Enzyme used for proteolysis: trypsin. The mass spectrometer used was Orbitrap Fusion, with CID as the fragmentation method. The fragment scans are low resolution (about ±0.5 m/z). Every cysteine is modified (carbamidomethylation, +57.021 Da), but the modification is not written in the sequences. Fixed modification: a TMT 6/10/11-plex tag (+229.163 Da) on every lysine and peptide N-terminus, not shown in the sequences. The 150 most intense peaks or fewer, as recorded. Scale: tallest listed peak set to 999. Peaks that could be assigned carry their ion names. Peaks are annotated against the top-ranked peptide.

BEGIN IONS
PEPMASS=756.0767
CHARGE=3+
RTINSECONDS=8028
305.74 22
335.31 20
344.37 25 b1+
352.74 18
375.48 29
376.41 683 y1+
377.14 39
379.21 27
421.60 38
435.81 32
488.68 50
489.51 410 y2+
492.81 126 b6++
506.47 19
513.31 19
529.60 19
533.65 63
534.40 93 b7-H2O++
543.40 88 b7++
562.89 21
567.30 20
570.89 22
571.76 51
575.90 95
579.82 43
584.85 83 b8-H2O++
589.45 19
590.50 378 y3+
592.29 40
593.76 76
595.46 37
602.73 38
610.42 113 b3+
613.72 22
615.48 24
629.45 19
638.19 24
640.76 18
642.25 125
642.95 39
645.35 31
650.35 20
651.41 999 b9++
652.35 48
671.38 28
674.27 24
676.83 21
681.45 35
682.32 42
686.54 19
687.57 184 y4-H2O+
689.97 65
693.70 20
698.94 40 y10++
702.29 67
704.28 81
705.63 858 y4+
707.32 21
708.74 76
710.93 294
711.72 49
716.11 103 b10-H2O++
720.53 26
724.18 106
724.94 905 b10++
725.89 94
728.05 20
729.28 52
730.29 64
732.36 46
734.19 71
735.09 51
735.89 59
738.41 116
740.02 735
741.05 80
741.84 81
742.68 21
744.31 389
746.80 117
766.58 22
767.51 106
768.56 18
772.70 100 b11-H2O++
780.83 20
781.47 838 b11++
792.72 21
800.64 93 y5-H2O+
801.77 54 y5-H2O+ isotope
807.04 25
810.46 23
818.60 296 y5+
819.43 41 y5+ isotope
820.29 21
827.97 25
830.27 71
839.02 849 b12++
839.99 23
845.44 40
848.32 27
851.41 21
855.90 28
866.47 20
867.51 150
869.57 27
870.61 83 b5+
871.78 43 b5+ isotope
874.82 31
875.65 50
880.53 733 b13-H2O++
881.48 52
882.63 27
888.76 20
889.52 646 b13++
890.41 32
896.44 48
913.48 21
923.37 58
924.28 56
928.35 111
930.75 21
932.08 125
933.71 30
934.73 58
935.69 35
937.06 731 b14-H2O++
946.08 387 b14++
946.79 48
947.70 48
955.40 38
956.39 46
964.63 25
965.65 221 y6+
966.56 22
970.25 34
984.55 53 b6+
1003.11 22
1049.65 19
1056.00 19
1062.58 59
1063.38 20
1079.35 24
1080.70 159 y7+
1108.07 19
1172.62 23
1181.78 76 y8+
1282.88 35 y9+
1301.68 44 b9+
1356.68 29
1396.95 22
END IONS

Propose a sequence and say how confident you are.
NEHFLNTTDFLDTIK
Confidence: 99%
Other possibilities: none close

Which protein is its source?
Isocitrate dehydrogenase [NADP], mitochondrial (Idh2, P54071), residues 428 to 442.

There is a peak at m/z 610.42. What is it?
The ion at m/z 610.42 is b3+, corresponding to the first 3 residues (NEH), charge 1+.